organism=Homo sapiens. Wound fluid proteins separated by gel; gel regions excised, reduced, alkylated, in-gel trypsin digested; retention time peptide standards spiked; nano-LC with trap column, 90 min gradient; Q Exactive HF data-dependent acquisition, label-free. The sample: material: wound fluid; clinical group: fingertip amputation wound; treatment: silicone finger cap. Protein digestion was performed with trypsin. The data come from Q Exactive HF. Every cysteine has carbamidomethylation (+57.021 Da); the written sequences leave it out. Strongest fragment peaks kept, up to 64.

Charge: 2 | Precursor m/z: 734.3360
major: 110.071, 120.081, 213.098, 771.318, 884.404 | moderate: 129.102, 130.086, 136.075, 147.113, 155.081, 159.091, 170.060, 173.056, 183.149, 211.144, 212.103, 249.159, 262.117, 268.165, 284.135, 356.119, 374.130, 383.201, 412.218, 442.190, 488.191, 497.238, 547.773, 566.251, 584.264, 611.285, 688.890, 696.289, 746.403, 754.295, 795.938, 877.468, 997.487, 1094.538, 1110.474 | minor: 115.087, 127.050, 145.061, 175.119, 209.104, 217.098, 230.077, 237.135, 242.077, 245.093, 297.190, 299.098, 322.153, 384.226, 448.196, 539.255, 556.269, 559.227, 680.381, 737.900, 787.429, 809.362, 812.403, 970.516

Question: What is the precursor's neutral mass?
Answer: It comes to 1466.657 Da, via (m/z − 1.00728) × 2.

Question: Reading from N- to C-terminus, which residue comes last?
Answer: G, glycine.

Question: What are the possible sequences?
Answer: GDSGGPLLCNNVAHG
P(correct): 99%
Alternative assignments: -

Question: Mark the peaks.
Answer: 110.071 immonium H, 145.061 a2, 155.081 internal GP, 173.056 b2, 183.149 internal PL-CO, 209.104 internal AH, 211.144 internal PL, 212.103 internal GGP, 213.098 y2, 242.077 b3-H2O, 268.165 internal GPL, 284.135 y3, 299.098 b4-H2O, 356.119 b5-H2O, 374.130 b5, 383.201 y4, 488.191 internal CNNV, 539.255 y10-NH3 2+, 547.773 y10 2+, 556.269 a7, 566.251 b7-H2O, 584.264 b7, 611.285 y6, 754.295 y7-NH3, 771.318 y7, 884.404 y8, 997.487 y9, 1094.538 y10

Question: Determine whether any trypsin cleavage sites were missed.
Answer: The peptide contains none.

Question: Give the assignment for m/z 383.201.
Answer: The m/z 383.201 peak is y4, meaning the last 4 residues (VAHG), charge 1+.